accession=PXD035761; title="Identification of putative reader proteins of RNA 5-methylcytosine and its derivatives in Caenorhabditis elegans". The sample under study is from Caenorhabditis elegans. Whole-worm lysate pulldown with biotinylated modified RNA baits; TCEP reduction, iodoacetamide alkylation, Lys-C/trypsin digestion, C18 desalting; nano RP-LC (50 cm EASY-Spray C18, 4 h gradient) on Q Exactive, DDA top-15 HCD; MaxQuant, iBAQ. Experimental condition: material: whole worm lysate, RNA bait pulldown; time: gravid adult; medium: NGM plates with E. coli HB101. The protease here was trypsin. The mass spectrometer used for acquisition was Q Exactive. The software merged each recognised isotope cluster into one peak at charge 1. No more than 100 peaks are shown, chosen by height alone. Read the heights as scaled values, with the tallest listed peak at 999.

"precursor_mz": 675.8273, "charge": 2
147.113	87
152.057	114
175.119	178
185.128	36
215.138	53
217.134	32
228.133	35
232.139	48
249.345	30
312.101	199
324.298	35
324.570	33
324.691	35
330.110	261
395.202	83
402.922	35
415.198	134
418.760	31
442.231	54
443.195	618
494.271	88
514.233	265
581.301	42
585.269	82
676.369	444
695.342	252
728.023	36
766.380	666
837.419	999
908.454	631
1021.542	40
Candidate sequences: {"C(pyrocam)SVLAAANSVYGR": "70%", "other": "30%"}
Observed mass: 1349.640 Da
Annotation:
- y1, 175.119
- internal LA, 185.128
- y2, 232.139
- b3-H2O, 312.101
- b3, 330.110
- y3, 395.202
- a4, 415.198
- b4, 443.195
- y4, 494.271
- b5, 514.233
- y5, 581.301
- b6, 585.269
- y6, 695.342
- y7, 766.380
- y8, 837.419
- y9, 908.454
- y10, 1021.542